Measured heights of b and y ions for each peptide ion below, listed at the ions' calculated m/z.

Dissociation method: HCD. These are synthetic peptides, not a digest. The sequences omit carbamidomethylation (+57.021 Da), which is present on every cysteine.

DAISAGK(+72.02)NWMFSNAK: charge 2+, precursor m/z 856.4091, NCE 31
147.113	59	y1
187.071	100	b2
218.150	17	y2
300.155	33	b3
332.193	22	y3
387.187	27	b4
419.225	52	y4
508.246	4	b9(2+)
515.246	5	b6
566.293	66	y5
663.319	8	y11(2+)
697.334	37	y6
706.835	8	y12(2+)
715.362	3	b7
763.377	9	y13(2+)
883.413	17	y7
997.456	29	y8
1146.525	6	b10
1197.572	18	y9
1254.594	64	y10
1325.631	33	y11
1412.663	31	y12

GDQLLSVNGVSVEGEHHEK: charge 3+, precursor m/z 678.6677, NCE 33
147.113	21	y1
173.056	30	b2
207.111	3	y3(2+)
276.155	9	y2
301.114	68	b3
340.162	12	y5(2+)
413.214	20	y3
414.198	17	b4
433.194	2	y7(2+)
482.728	3	y8(2+)
526.244	6	y9(2+)
527.282	5	b5
550.273	16	y4
575.778	2	y10(2+)
604.289	7	y11(2+)
614.314	4	b6
661.310	15	y12(2+)
710.844	9	y13(2+)
736.337	28	y6
754.360	28	y14(2+)
810.902	28	y15(2+)
811.394	17	b16(2+)
865.380	37	y7
867.444	8	y16(2+)
964.448	23	y8
1051.480	100	y9
1150.549	10	y10
1207.570	20	y11
1321.613	22	y12
1420.682	4	y13
1507.714	4	y14

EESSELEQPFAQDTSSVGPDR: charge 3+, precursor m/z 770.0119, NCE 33
175.119	37	y1
259.092	15	b2
346.124	8	b3
387.199	22	y3
433.157	7	b4
444.220	100	y4
543.289	26	y5
562.199	12	b5
630.321	39	y6
675.283	13	b6
688.826	30	y13(2+)
717.353	58	y7
804.326	8	b7
818.400	70	y8
932.384	21	b8
933.427	79	y9
1061.486	48	y10
1132.523	64	y11
1176.505	3	b10
1247.543	3	b11
1279.591	20	y12
1376.644	32	y13

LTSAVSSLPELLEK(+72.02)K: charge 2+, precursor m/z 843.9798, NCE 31
147.113	70	y1
215.139	24	b2
302.171	26	b3
347.229	72	y2
646.341	25	b7
928.535	28	y7
1041.619	18	y8
1128.651	100	y9
1314.751	62	y11

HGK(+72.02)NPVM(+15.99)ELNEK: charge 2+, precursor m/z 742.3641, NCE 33
147.113	64	y1
195.088	79	b2
276.155	38	y2
353.188	8	b6(2+)
390.198	43	y3
395.204	41	b3
426.705	10	b7(2+)
491.227	9	b8(2+)
503.282	24	y4
509.247	100	b4
606.299	9	b5
632.325	20	y5
669.311	4	b11(2+)
705.368	52	b6
779.360	15	y6
852.403	20	b7
975.482	52	y8
981.446	30	b8
1089.525	21	y9
1094.530	17	b9
1208.573	12	b10
1289.641	12	y10
1337.615	8	b11
1346.662	22	y11

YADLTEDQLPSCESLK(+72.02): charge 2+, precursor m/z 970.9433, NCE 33
235.108	26	b2
350.135	100	b3
463.219	8	b4
548.293	8	y4
564.266	7	b5
693.309	3	b6
808.336	4	b7
936.395	5	b8
1049.479	3	b9

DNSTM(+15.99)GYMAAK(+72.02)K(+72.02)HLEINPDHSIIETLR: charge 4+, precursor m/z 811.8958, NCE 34
175.119	40	y1
230.077	69	b2
288.203	6	y2
317.109	12	b3
389.251	20	y3
418.157	3	b4
484.780	48	y8(2+)
518.293	20	y4
542.293	3	y9(2+)
590.820	44	y10(2+)
596.320	4	y15(3+)
631.377	50	y5
647.841	16	y11(2+)
663.025	5	y16(3+)
704.383	10	y12(2+)
729.730	10	y17(3+)
744.461	46	y6
753.409	20	y18(3+)
768.904	13	y13(2+)
777.089	28	y19(3+)
820.769	38	y20(3+)
825.446	12	y14(2+)
831.493	100	y7
875.123	8	y21(3+)
893.976	50	y15(2+)
894.130	25	y22(3+)
943.142	3	y23(3+)
968.552	62	y8
994.034	30	y16(2+)
1081.498	6	b18(2+)
1083.579	11	y9
1094.092	23	y17(2+)
1129.611	37	y18(2+)
1165.129	31	y19(2+)
1180.632	71	y10
1230.649	20	y20(2+)
1294.675	32	y11
1312.181	5	y21(2+)
1340.692	11	y22(2+)
1407.759	18	y12
1536.802	18	y13
1649.886	9	y14
1786.945	5	y15

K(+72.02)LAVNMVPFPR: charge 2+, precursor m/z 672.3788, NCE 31
175.119	35	y1
272.172	23	y2
314.207	58	b2
385.245	80	b3
414.736	3	b7(2+)
419.240	6	y3
484.313	6	b4
515.779	1	y9(2+)
516.293	76	y4
572.321	13	y10(2+)
585.323	1	b10(2+)
598.356	13	b5
615.361	20	y5
729.396	9	b6
746.402	16	y6
828.465	58	b7
860.445	65	y7
959.513	33	y8
1030.550	100	y9
1072.586	1	b9
1143.634	16	y10

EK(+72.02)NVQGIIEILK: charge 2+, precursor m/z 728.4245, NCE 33
147.113	26	y1
260.197	45	y2
330.166	55	b2
373.281	36	y3
421.224	4	b7(2+)
444.209	40	b3
502.324	42	y4
542.288	6	b9(2+)
543.277	11	b4
598.830	7	b10(2+)
615.408	41	y5
728.357	6	b6
728.492	10	y6
785.513	100	y7
841.441	6	b7
913.572	70	y8
954.525	3	b8
1012.640	45	y9
1126.683	71	y10
1196.652	36	b10

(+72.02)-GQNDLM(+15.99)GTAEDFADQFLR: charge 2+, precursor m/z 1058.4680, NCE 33
130.050	19	b1
175.119	28	y1
258.108	42	b2
288.203	11	y2
372.151	8	b3
435.271	18	y3
487.178	100	b4
563.330	53	y4
600.262	23	b5
678.357	22	y5
747.298	5	b6
749.394	22	y6
896.462	47	y7
1011.489	36	y8
1140.532	34	y9
1211.569	54	y10
1312.617	15	y11
1369.638	95	y12
1516.674	15	y13